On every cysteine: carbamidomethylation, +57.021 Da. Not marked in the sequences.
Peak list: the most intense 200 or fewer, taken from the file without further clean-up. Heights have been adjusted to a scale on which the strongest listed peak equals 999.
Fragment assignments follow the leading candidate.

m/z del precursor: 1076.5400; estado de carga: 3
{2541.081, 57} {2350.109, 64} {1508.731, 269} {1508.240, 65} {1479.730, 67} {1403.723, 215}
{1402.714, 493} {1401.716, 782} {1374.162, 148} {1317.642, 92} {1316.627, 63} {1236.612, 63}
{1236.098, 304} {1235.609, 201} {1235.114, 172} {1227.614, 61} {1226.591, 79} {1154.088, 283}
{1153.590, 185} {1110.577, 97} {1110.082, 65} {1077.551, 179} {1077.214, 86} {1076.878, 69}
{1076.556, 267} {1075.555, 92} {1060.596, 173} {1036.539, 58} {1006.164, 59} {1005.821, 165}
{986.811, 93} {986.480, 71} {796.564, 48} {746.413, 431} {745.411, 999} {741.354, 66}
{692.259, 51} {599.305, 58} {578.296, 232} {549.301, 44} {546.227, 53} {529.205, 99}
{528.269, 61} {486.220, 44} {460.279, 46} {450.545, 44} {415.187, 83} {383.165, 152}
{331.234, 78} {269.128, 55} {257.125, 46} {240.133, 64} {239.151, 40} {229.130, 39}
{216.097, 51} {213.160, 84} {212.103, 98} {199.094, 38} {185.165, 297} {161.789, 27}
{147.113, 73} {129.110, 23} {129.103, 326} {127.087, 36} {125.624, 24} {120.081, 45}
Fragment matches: y1+ at 147.11 | y3+ at 331.23 | y4+ at 460.28 | y7+ at 745.41 | y10+ at 1060.60 | y13+ at 1401.72 | y19++ at 1036.54 | y20++ at 1110.08 | y21++ at 1153.59 | y22++ at 1235.11 | y23++ at 1316.63 | y26+++ at 986.48 | b2+ at 213.16 | b11+ at 1226.59 | y1-H2O+ at 129.10 | b6-NH3+ at 578.30 | b7-NH3+ at 741.35 | a2+ at 185.17 | int PN at 212.10 | int SQ at 216.10 | int QQ-CO at 229.13 | int QQ at 257.13 | int GPN at 269.13 | int PSTE at 415.19 | int PSTEL at 528.27 | int PSTELA at 599.31 | immonium F at 120.08 | y7+ isotope at 746.41 | y26+++ isotope at 986.81 | y20++ isotope at 1110.58 | y21++ isotope at 1154.09 | y22++ isotope at 1235.61 | y13+ isotope at 1402.71 | y13+ 2nd isotope at 1403.72
Proposed sequence: VLGPNNYYSFASQQQKPEDTTIPSTELAK picked at isotope +1 (very likely)
Protein match: 26S proteasome non-ATPase regulatory subunit 8 (PSMD8, P48556) | Protein positions: 309-337 | Observed mass: 3226.598 Da (M+1 peak)

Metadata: In terms of species, the sample is from Homo sapiens. Recorded for this sample: strain: HEK293T; material: cells; method: Q Exactive, data-dependent MS/MS. Fragmentation was done with HCD.